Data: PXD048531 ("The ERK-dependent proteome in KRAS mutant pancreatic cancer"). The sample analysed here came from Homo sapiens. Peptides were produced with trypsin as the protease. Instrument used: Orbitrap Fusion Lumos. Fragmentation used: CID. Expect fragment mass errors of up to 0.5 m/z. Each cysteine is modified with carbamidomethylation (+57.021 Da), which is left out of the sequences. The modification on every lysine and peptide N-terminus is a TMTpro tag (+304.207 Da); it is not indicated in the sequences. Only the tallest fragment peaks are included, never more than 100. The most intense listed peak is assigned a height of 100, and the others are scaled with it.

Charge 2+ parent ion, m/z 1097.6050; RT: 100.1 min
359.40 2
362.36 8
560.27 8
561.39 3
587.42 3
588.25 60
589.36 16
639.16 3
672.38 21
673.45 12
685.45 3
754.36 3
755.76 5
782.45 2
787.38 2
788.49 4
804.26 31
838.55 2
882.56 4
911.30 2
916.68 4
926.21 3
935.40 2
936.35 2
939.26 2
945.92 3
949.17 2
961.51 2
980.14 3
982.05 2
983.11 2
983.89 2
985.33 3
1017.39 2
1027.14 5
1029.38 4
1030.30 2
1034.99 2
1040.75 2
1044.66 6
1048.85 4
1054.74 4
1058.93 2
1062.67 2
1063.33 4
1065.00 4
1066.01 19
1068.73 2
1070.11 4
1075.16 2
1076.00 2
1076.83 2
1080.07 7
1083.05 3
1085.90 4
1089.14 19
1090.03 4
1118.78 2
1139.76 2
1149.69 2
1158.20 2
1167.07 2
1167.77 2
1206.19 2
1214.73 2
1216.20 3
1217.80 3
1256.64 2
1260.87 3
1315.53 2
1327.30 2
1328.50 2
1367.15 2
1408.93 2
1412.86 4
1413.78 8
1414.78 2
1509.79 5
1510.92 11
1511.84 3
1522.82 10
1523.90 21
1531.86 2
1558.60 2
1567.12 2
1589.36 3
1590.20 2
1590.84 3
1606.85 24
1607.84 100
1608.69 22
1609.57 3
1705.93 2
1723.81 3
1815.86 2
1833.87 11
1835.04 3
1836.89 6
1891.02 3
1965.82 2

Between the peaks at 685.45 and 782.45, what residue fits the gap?
Gap: 97.00 | Match: proline (P) | Residue mass: 97.05

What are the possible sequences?
1. GPEPPPTGELQDSILALR (99%)

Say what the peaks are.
{"y6": 672.38, "y13": 1412.86, "y14": 1509.79, "y15": 1606.85, "y15++": 804.26, "b1": 362.36, "b3": 588.25, "b4": 685.45, "b5": 782.45, "b12": 1522.82, "y10-H2O": 1139.76, "y17-NH3": 1815.86, "a3": 560.27, "a5": 754.36, "b3 isotope": 589.36, "y6 isotope": 673.45}

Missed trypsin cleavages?
No.

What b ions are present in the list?
b1, b3, b4, b5 and b12.

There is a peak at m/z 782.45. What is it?
The ion observed at m/z 782.45 is b5. It represents the first 5 residues (GPEPP), charge 1+.

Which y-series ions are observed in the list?
y6, y13, y14 and y15.